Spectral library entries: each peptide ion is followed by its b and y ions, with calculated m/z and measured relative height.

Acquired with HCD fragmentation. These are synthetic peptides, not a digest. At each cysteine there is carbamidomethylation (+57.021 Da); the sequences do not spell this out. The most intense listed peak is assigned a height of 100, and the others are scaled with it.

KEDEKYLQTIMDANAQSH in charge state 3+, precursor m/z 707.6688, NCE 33
156.077 100 y1
186.087 8 y3^2
243.109 81 y2
258.145 9 b2
314.146 6 y6^2
371.167 24 y3
373.172 16 b3
397.190 3 b6^2
437.180 2 y8^2
442.204 26 y4
453.732 7 b7^2
502.214 14 b4
517.761 4 b8^2
556.247 18 y5
568.285 8 b9^2
624.827 4 b10^2
627.284 26 y6
630.309 15 b5
742.311 33 y7
747.861 3 b12^2
793.373 8 b6
810.396 1 y14^2
873.352 39 y8
875.919 1 b15^2
906.457 10 b7
986.436 8 y9
1034.515 5 b8
1087.484 7 y10
1135.563 4 b9

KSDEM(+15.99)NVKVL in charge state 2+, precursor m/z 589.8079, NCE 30
132.102 4 y1
216.134 3 b2
231.170 30 y2
331.161 5 b3
359.265 15 y3
361.145 4 b6^2
410.679 2 b7^2
460.204 3 b4
474.726 8 b8^2
524.261 100 b9^2
607.239 4 b5
719.412 2 y6
721.282 10 b6
820.351 70 b7
848.455 2 y7
948.445 28 b8
963.482 4 y8
1050.514 10 y9

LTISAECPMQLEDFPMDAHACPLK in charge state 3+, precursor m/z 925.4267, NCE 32
147.113 16 y1
215.139 70 b2
260.197 9 y2
357.250 47 y3
398.710 4 y7^2
415.255 8 b4
456.224 5 y8^2
486.292 3 b5
517.280 32 y4
521.744 3 y9^2
570.270 30 y10^2
588.317 30 y5
615.335 5 b6
643.805 11 y11^2
725.376 26 y6
775.365 8 b7
796.413 41 y7
822.381 6 y14^2
886.411 4 y15^2
911.440 21 y8
1000.457 15 y17^2
1042.481 12 y9
1080.473 5 y18^2
1139.534 100 y10
1180.513 3 y20^2
1224.029 4 y21^2
1286.602 32 y11
1401.629 25 y12
1530.672 18 y13
1643.756 15 y14
1771.814 3 y15
1902.855 3 y16
1999.907 3 y17